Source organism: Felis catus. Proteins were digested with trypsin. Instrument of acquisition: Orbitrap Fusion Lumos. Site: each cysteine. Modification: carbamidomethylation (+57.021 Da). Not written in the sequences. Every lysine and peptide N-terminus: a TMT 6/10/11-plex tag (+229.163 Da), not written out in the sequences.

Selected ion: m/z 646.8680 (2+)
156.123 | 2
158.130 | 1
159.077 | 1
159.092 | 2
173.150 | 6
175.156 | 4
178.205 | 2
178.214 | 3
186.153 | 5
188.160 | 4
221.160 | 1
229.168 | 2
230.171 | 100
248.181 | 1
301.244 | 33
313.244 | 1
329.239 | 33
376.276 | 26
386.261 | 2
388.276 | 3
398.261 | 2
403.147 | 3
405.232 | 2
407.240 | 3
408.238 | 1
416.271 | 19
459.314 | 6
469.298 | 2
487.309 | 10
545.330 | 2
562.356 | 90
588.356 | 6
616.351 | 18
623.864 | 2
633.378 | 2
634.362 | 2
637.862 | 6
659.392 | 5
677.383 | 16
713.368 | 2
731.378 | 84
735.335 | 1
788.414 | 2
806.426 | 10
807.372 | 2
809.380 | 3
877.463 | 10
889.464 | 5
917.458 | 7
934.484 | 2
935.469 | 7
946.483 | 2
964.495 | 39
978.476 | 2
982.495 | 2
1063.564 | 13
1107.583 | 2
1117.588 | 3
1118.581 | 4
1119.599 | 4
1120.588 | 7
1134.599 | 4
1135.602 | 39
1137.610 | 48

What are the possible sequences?
VSAEDWK (prob. 0.99)

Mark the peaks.
ion	m/z
cleaved tag	230.171
y(2)	562.356
b(5)	731.378
y(6)	964.495
b(1)	329.239
a(1)	301.244
y(1)	376.276
b(2)	416.271
b(4)	616.351
y(3)	677.383
b(3)	487.309
y(5)	877.463
y(4)	806.426
b(6)	917.458
precursor-H2O 2+	637.862
a(4)	588.356
a(3)	459.314
a(6)	889.464
a(2)	388.276
SAED internal	403.147
b(3)-H2O	469.298
y(2)-NH3	545.330
y(6)-H2O	946.483
W immonium	159.092
b(2)-H2O	398.261
b(5)-H2O	713.368
y(4)-H2O	788.414
SA internal	159.077

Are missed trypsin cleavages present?
Missed sites: 0.

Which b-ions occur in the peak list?
b1, b2, b3, b4, b5 and b6.

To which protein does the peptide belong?
IgA constant region (A0A291NGR8), residues 332 to 338; the same sequence is also encoded elsewhere (other genes: 21).

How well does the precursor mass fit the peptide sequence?
The expected m/z is 646.8662, making the error +2.8 ppm.